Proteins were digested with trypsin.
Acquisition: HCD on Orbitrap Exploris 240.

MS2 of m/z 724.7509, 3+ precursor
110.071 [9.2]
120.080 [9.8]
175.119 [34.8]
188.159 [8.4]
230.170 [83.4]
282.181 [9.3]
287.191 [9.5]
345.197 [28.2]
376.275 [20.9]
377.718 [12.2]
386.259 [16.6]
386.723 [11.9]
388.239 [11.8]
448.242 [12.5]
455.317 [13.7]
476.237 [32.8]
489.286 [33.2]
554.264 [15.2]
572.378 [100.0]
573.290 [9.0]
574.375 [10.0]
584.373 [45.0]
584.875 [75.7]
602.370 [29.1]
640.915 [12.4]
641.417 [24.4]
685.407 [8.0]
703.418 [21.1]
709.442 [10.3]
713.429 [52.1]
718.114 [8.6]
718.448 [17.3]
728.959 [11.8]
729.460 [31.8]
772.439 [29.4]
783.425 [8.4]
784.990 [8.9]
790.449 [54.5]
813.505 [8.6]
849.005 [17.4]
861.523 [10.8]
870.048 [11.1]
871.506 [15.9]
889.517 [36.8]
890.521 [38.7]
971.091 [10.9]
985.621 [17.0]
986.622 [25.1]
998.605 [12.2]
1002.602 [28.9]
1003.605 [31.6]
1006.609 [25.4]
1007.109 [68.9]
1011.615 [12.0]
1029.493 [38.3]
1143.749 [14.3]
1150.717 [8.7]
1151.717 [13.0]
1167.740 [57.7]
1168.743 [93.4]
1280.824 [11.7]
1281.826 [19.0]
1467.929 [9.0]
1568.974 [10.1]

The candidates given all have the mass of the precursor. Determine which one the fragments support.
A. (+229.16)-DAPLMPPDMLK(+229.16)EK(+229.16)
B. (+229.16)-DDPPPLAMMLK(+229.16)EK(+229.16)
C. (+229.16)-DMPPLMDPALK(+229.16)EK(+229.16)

C. b and y ions matched to peaks: 2 for A, 2 for B and 9 for C.

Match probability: 99%
What each peak is:
m/z 230.170: intact tag
m/z 345.197: b1
m/z 376.275: y1
m/z 448.242: a2
m/z 476.237: b2
m/z 572.378: y6++
m/z 573.290: b3
m/z 783.425: b5
m/z 849.005: y11++
m/z 1029.493: b7
m/z 1143.749: y6
Likely also present: (+229.16)-GTTITSVLPK(+229.16)PALVASR, charge 3, m/z 723.78; its peaks: y1 175.119, b2 388.239, b3 489.286, b4 602.370, b5 703.418, y7 713.429, b6 790.449, b7 889.517, b8 1002.602, y9 1167.740, y10 1280.824